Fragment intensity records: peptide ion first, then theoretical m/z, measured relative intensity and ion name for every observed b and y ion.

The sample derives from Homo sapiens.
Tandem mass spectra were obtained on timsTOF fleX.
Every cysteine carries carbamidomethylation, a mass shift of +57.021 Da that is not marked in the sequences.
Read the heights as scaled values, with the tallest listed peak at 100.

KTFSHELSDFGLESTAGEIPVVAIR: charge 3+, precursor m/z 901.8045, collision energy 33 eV
m/z 654.430 (100) "y6",
m/z 1025.492 (84) "b19^2+",
m/z 767.514 (55) "y7",
m/z 953.578 (55) "y9",
m/z 671.372 (52) "y13^2+",
m/z 829.959 (50) "y16^2+",
m/z 789.875 (50) "b14^2+",
m/z 606.851 (45) "y12^2+",
m/z 596.785 (44) "b10^2+",
m/z 746.359 (42) "b13^2+",
m/z 681.838 (40) "b12^2+",
m/z 904.429 (40) "b17^2+",
m/z 875.918 (39) "b16^2+",
m/z 601.309 (37) "b5",
m/z 968.950 (36) "b18^2+",
m/z 840.399 (35) "b15^2+",
m/z 1237.632 (34) "y23^2+",
m/z 1173.087 (33) "b22^2+",
m/z 1212.695 (31) "y12",
m/z 727.914 (30) "y14^2+",
m/z 730.352 (29) "b6",
m/z 625.296 (27) "b11^2+",
m/z 1164.098 (27) "y22^2+",
m/z 1265.147 (27) "b24^2+",
m/z 756.425 (26) "y15^2+",
m/z 1249.585 (26) "b11",
m/z 557.377 (25) "y5",
m/z 1341.737 (23) "y13",
m/z 896.556 (20) "y8",
m/z 1024.615 (18) "y10",
m/z 930.468 (14) "b8",
m/z 843.436 (6) "b7",
m/z 1125.663 (6) "y11"

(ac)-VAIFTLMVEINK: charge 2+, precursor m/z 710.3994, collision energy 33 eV
m/z 1094.591 (100) "y9",
m/z 846.475 (62) "y7",
m/z 947.523 (61) "y8",
m/z 1207.676 (44) "y10",
m/z 1159.643 (15) "b10"

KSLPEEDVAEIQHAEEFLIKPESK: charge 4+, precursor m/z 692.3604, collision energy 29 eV
m/z 481.289 (100) "y8^2+",
m/z 834.951 (68) "y14^2+",
m/z 738.870 (60) "b13^2+",
m/z 714.380 (59) "y12^2+",
m/z 645.851 (50) "y11^2+",
m/z 969.489 (46) "b9",
m/z 485.248 (45) "b9^2+",
m/z 1219.608 (45) "y21^2+",
m/z 984.525 (43) "y17^2+",
m/z 1033.507 (43) "b18^2+",
m/z 838.910 (40) "b15^2+",
m/z 329.218 (39) "b3",
m/z 1171.082 (39) "y20^2+",
m/z 588.335 (38) "y5",
m/z 460.240 (37) "y4",
m/z 934.991 (35) "y16^2+",
m/z 555.314 (34) "b5",
m/z 976.965 (33) "b17^2+",
m/z 903.431 (32) "b16^2+",
m/z 961.572 (30) "y8",
m/z 701.419 (27) "y6",
m/z 1339.674 (27) "b12",
m/z 814.503 (26) "y7",
m/z 1219.657 (25) "y10",
m/z 898.452 (20) "b8",
m/z 1098.531 (19) "b10",
m/z 774.389 (7) "b14^2+",
m/z 799.383 (6) "b7"

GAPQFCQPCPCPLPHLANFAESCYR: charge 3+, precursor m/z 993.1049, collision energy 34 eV
m/z 1240.551 (100) "b22^2+",
m/z 966.448 (88) "y16^2+",
m/z 789.335 (80) "b7",
m/z 1159.019 (80) "y19^2+",
m/z 785.325 (76) "y6",
m/z 684.312 (74) "y11^2+",
m/z 966.439 (73) "b17^2+",
m/z 789.380 (69) "y13^2+",
m/z 661.276 (66) "b6",
m/z 1094.990 (62) "y18^2+",
m/z 1239.035 (62) "y20^2+",
m/z 837.906 (61) "y14^2+",
m/z 1096.995 (39) "b19^2+",
m/z 932.393 (36) "y7",
m/z 1117.473 (28) "y9",
m/z 1046.418 (12) "b9"

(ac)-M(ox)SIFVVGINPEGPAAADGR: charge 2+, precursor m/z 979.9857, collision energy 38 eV
m/z 735.375 (100) "b6",
m/z 1399.693 (97) "b13",
m/z 657.331 (69) "y7",
m/z 714.353 (58) "y8",
m/z 1302.640 (42) "b12",
m/z 1167.575 (26) "y12"